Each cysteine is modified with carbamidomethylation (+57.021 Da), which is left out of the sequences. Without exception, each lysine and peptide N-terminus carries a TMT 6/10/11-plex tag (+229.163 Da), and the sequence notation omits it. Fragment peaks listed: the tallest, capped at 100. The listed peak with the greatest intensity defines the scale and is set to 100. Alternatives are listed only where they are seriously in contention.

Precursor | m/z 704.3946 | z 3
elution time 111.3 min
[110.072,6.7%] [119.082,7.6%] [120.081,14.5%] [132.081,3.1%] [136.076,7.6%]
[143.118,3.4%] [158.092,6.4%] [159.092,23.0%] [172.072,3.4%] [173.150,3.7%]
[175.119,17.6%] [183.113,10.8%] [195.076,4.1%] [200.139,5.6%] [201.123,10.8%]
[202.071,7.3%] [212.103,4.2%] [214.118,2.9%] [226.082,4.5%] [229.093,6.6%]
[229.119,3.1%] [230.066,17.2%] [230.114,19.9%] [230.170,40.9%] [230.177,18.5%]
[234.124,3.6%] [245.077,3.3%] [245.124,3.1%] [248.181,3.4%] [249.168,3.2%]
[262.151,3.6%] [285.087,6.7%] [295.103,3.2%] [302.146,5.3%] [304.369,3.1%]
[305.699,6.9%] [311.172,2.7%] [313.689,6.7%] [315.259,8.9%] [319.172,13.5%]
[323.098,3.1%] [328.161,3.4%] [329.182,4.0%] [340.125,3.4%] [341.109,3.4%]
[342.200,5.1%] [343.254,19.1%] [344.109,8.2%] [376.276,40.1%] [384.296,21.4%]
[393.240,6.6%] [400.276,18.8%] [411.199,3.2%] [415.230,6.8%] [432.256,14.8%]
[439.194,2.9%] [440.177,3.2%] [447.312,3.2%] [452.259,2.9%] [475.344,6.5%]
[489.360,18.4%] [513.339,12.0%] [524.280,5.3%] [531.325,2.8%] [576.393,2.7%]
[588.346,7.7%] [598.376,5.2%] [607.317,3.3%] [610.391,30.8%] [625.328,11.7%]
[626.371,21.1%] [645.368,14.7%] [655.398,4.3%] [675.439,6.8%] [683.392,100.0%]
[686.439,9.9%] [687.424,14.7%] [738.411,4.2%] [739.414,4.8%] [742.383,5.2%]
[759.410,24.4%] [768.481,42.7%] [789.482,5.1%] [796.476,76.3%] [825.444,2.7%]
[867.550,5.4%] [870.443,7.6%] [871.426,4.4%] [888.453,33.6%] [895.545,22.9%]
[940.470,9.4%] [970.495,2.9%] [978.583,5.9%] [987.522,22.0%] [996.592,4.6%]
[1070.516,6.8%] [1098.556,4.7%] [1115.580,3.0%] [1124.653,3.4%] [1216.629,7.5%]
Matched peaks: 175.119 y(1)+ +R; 262.151 y(2)+ +S; 319.172 y(3)+ +G; 432.256 y(4)+ +L; 531.325 y(5)+ +V; 588.346 y(6)+ +G; 645.368 y(7)+ +G; 759.410 y(8)+ +N; 888.453 y(9)+ +E; 987.522 y(10)+ +V; 1115.580 y(11)+ +Q; 1216.629 y(12)+ +T; 343.254 b(1)+ +I; 400.276 b(2)+ +G; 626.371 b(4)+ +PE; 683.392 b(5)+ +G; 796.476 b(6)+ +L; 895.545 b(7)+ +V; 996.592 b(8)+ +T; 1124.653 b(9)+ +Q; 158.092 y(1)-NH3+; 245.124 y(2)-NH3+; 302.146 y(3)-NH3+; 415.230 y(4)-NH3+; 742.383 y(8)-NH3+; 870.443 y(9)-H2O+; 871.426 y(9)-NH3+; 970.495 y(10)-NH3+; 1098.556 y(11)-NH3+; 978.583 b(8)-H2O+; 315.259 a(1)+; 598.376 a(4)+; 655.398 a(5)+; 768.481 a(6)+; 867.550 a(7)+; 172.072 internal NG; 183.113 internal VT-H2O; 201.123 internal VT; 212.103 internal TQ-H2O; 214.118 internal GGV; 229.093 internal NGG; 229.119 internal VE; 230.114 internal TQ; 311.172 internal VTQ-H2O; 328.161 internal NGGV; 329.182 internal VTQ; 230.170 whole tag
Leading candidate: IGPEGLVTQVENGGVLGSR 0.99
PTMs: only the fixed ones; Elemental formula: C88[13C]4H156N25[15N]O30; Theoretical neutral mass: 2110.1585 Da; Mass error: +1.6 ppm; Share of listed intensity explained: 61%; Source protein: Pyruvate kinase PKLR (PKLR, P30613); Precursor neutral mass: 2110.162 Da

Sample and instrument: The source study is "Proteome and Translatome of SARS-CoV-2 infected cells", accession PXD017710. Source species: Homo sapiens. Experimental condition: run type: fraction series; material: cells; fraction: 4. Proteolysis was carried out with trypsin. Instrument and fragmentation method: Q Exactive HF, HCD.